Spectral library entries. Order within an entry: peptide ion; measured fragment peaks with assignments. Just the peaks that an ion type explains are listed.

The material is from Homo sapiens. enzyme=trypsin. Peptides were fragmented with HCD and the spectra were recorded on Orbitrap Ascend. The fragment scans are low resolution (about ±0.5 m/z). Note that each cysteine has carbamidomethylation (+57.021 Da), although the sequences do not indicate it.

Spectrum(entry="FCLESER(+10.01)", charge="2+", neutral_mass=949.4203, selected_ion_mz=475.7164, Mz=np.array([167.1, 185.2, 280.1, 308.1, 383.1, 401.2, 512.2, 530.3, 643.4, 644.5, 803.4]), ab=np.array([5.1, 16.6, 7.0, 12.5, 6.1, 21.9, 7.9, 33.5, 100.0, 3.9, 42.5]), ion=["y1-H2O", "y1", "a2", "b2", "y3-H2O", "y3", "y4-H2O", "y4", "y5", "y5 iso1", "y6"])
Match confidence: 99%

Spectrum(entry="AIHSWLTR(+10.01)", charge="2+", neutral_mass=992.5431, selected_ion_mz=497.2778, Mz=np.array([157.1, 185.1, 322.1, 396.2, 405.2, 488.4, 585.3, 672.4, 809.5]), ab=np.array([35.4, 37.2, 13.8, 33.8, 79.1, 25.1, 31.2, 94.4, 100.0]), ion=["a2", "y1 or b2", "b3", "y6-H2O(2+) or b7-H2O(2+)", "y6(2+) or b7(2+)", "parent-H2O(2+)", "y4", "y5", "y6"])
Match confidence: 98%

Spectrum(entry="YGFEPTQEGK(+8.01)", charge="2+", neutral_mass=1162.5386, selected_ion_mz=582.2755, Mz=np.array([120.0, 193.1, 212.1, 221.0, 323.2, 368.1, 469.2, 570.4, 573.4, 649.4, 667.4, 668.3, 695.4, 778.4, 796.5, 806.5, 823.5, 943.6, 1000.5]), ab=np.array([40.3, 9.4, 9.3, 15.2, 9.2, 13.1, 11.6, 7.9, 7.9, 9.4, 100.0, 8.0, 39.2, 21.9, 17.3, 8.0, 13.1, 12.8, 34.8]), ion=["imm F", "a2", "y2", "b2", "y3-H2O", "b3", "y4 or a4", "y5", "parent-H2O(2+)", "y6-H2O", "y6", "y6 iso1", "b6", "y7-H2O", "y7", "b7-NH3", "b7", "y8", "y9"])
Match confidence: 99%

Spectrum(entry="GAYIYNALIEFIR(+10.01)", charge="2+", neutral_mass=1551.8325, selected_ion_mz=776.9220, Mz=np.array([136.1, 185.1, 292.1, 298.2, 377.2, 405.2, 445.3, 574.4, 575.4, 687.5, 736.5, 800.6, 871.6, 968.7, 985.7, 1131.7, 1148.7, 1149.5, 1261.7]), ab=np.array([60.1, 7.1, 32.1, 4.8, 8.4, 5.9, 11.4, 21.7, 5.9, 22.8, 6.2, 30.4, 30.9, 7.5, 54.3, 4.7, 100.0, 10.8, 13.8]), ion=["imm Y", "y1", "b3", "y2", "a4", "b4", "y3", "y4", "y4 iso1", "y5", "b7-NH3", "y6", "y7", "y8-NH3", "y8", "y9-NH3", "y9", "y9 iso1", "y10"])
Match confidence: 99%

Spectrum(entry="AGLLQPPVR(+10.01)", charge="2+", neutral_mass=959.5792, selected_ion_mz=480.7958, Mz=np.array([129.1, 185.1, 242.1, 381.2, 478.3, 606.4, 719.5]), ab=np.array([22.0, 32.7, 31.4, 12.6, 100.0, 48.1, 29.4]), ion=["b2", "y1", "b3", "y3", "y4", "y5", "y6"])
Match confidence: 99%